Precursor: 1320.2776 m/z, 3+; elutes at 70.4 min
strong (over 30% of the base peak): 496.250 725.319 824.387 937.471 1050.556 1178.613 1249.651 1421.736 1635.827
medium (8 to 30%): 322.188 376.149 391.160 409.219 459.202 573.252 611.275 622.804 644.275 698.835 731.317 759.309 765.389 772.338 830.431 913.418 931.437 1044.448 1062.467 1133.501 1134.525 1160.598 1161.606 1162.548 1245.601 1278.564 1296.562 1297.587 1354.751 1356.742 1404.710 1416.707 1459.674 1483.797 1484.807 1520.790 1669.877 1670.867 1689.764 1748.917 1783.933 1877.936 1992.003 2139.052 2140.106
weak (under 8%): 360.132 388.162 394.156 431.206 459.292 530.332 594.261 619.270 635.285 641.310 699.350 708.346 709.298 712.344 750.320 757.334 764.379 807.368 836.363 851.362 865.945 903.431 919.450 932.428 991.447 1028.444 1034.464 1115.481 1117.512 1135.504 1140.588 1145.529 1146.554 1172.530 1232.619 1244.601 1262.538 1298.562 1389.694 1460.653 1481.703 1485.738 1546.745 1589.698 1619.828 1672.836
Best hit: AC[+57.0215]AGVGQSSLMAYYETMFDQLDVTAAQLLVNDSSFR - very high
Molecular formula: C171H264N44O58S3
Calculated monoisotopic mass: 3957.8223 Da
Error: -2.9 ppm
Backbone bonds with an ion: 24 of 35
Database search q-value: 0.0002
Residues whose order the peaks leave open: A1-G4, G6-Q7, S9-L10, Y14-M17, D19-Q20, T24-A25, F35-R36
Explained peaks:
y2 +FR 322.188
y3 +S 409.219
y4 +S 496.250
y5 +D 611.275
y6 +N 725.319
y7 +V 824.387
y8 +L 937.471
y9 +L 1050.556
y10 +Q 1178.613
y11 +A 1249.651
y13 +TA 1421.736
y14 +V 1520.790
y15 +D 1635.827
y16 +L 1748.917
y18 +DQ 1992.003
y19 +F 2139.052
b4 360.132
b5 +V 459.202
b7 +GQ 644.275
b8 +S 731.317
b10 +SL 931.437
b11 +M 1062.467
b12 +A 1133.501
b13 +Y 1296.562
y7-NH3 807.368
y8-H2O 919.450
y10-H2O 1160.598
y11-NH3 1232.619
y13-NH3 1404.710
y16-H2O++ 865.945
b10-H2O 913.418
b11-H2O 1044.448
b12-H2O 1115.481
b13-H2O 1278.564
a5 431.206
a10 903.431
C[+57.0215]AGV internal 388.162
FDQ internal 391.160

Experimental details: In terms of species, the sample is from Arabidopsis thaliana. Digestion protease: trypsin. Note that the data were acquired on Q Exactive with HCD fragmentation.